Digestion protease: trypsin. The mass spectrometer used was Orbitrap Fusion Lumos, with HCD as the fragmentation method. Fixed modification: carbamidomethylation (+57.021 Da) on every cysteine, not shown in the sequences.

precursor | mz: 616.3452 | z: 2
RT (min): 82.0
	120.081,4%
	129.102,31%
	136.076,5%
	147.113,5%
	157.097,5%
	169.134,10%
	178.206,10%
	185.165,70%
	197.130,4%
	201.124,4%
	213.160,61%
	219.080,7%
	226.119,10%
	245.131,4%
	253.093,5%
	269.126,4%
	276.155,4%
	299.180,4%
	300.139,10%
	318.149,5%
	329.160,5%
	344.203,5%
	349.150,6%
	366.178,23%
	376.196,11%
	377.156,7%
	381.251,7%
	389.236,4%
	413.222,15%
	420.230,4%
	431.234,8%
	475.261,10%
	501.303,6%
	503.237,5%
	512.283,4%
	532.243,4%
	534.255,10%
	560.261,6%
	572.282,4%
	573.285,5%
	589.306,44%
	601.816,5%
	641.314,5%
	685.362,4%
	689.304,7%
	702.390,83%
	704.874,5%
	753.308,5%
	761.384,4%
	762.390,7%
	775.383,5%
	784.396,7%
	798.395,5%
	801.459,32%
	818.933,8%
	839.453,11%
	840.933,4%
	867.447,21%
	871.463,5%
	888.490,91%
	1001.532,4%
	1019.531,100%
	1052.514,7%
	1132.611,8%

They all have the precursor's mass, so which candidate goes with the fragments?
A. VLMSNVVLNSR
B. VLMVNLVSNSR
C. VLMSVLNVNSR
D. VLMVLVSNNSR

C, peptide VLMSVLNVNSR. Counting the matched b and y ions gives 8 for A, 6 for B, 11 for C and 6 for D.

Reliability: 0.99
Fragment ions:
* 376.196 = y3
* 475.261 = y4
* 589.306 = y5
* 702.390 = y6
* 801.459 = y7
* 888.490 = y8
* 1019.531 = y9
* 1132.611 = y10
* 213.160 = b2
* 344.203 = b3
* 431.234 = b4
* 572.282 = y5-17
* 685.362 = y6-17
* 871.463 = y8-17
* 413.222 = b4-18
* 185.165 = a2
* 219.080 = internal MS
* 245.131 = internal LM
* 300.139 = internal MSV-18
* 318.149 = internal MSV